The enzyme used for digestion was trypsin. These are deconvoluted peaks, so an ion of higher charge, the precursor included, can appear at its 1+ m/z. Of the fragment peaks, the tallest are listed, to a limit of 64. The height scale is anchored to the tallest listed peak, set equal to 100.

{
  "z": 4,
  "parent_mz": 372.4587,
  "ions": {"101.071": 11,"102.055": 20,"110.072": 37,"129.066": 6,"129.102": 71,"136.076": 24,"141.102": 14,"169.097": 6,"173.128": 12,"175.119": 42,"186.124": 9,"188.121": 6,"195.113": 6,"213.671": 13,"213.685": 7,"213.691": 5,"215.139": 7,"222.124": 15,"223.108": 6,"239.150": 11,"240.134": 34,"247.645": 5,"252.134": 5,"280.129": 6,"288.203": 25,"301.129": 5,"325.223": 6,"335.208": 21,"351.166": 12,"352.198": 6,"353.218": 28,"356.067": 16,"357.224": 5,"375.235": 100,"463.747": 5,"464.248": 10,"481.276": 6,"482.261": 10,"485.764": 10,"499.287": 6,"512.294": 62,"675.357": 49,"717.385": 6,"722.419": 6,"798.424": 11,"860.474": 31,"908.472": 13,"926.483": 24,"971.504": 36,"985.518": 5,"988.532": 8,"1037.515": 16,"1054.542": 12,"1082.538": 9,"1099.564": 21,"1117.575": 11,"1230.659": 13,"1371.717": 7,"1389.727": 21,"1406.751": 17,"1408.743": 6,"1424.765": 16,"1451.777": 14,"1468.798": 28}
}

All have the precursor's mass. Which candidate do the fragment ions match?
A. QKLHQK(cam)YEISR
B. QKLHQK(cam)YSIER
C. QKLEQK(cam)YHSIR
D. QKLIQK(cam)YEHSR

Pick C, QKLEQK(cam)YHSIR. b and y ions that find a matching peak: 5 for A, 3 for B, 11 for C and 3 for D.

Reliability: good, 90%
Identified fragments:
- 101.071: a1
- 102.055: Imm-E
- 110.072: Imm-H
- 136.076: Imm-Y
- 175.119: y1
- 188.121: y3++
- 239.150: b2-H2O
- 240.134: b2-NH3
- 247.645: y4-H2O++
- 288.203: y2
- 301.129: int(YH)
- 353.218: b3-NH3
- 357.224: y3-H2O
- 375.235: y3
- 481.276: b4-H2O
- 482.261: b4-NH3
- 485.764: y7-H2O++
- 499.287: b4
- 512.294: y4
- 675.357: y5
- 860.474: y6
- 971.504: y7-NH3
- 988.532: y7
- 1099.564: y8-H2O
- 1117.575: y8
- 1230.659: y9